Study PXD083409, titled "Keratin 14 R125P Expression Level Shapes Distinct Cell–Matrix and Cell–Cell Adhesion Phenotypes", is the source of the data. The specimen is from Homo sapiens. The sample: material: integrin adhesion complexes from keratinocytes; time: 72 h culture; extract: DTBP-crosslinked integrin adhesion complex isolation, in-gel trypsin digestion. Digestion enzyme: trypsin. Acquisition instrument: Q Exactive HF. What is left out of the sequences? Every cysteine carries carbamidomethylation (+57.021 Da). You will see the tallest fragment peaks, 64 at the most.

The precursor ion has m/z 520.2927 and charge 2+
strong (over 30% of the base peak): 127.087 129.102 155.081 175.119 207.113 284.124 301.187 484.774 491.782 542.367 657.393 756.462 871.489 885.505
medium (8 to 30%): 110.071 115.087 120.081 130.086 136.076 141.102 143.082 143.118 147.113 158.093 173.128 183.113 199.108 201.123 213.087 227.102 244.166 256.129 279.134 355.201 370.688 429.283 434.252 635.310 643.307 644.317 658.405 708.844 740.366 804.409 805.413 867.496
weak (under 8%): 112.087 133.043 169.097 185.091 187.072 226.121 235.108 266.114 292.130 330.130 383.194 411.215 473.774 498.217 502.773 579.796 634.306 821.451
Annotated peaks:
y1	147.113
y2	244.166
y3	301.187
y4	429.283
y5	542.367
y6	657.393
y7	756.462
y8	885.505
y9++	491.782
b2	155.081
b3	284.124
b4	383.194
b5	498.217
y1-H2O	129.102
y1-NH3	130.086
y8-H2O	867.496
y8-H2O++	434.252
b3-H2O	266.114
a2	127.087
a3	256.129
a4	355.201
internal PE-CO	199.108
internal PE	227.102
ID: GPEVDIKGPK
ID confidence: 85%
Modified residues: none
Molecular formula: C46H78N12O15
Precursor error: -0.1 ppm
Neutral mass: 1038.571 Da
Order not shown by the fragments: none